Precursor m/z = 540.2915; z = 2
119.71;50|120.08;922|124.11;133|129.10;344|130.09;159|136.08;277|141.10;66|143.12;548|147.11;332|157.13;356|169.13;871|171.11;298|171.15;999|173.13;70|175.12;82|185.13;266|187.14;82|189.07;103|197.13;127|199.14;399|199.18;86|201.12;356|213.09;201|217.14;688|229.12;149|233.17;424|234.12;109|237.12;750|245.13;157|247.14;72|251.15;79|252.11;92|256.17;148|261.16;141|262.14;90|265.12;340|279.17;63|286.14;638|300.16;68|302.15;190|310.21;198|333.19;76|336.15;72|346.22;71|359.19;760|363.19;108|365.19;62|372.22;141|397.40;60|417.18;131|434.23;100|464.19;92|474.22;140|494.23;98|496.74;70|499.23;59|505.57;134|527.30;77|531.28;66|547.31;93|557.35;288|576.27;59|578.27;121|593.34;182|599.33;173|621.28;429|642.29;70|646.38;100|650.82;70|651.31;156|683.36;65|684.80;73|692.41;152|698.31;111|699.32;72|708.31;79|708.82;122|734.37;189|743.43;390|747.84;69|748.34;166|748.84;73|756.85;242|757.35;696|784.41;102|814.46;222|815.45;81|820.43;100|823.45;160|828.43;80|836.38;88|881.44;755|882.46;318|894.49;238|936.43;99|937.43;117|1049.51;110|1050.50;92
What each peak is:
y1 147.11
y2 262.14
y3 359.19
y4 474.22
y5 621.28
y6 734.37
y7 881.44
b2 199.14
b3 346.22
y1-H2O 129.10
y1-NH3 130.09
a2 171.15
immonium F 120.08
Matches: {"VVFIFDPDK": 0.99}
Monoisotopic mass: 1078.5699 Da
Matched intensity: 27%
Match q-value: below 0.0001
Order not shown by the fragments: none

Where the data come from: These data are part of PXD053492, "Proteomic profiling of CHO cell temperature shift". This sample is of Cricetulus griseus origin. Sample conditions: strain: CHO-K1 (monoclonal antibody producing); material: cells; medium: SFM-II; treatment: 37 °C (no shift). Digestion of the proteins employed trypsin. For these measurements the instrument was Orbitrap Eclipse and fragmentation was done by HCD.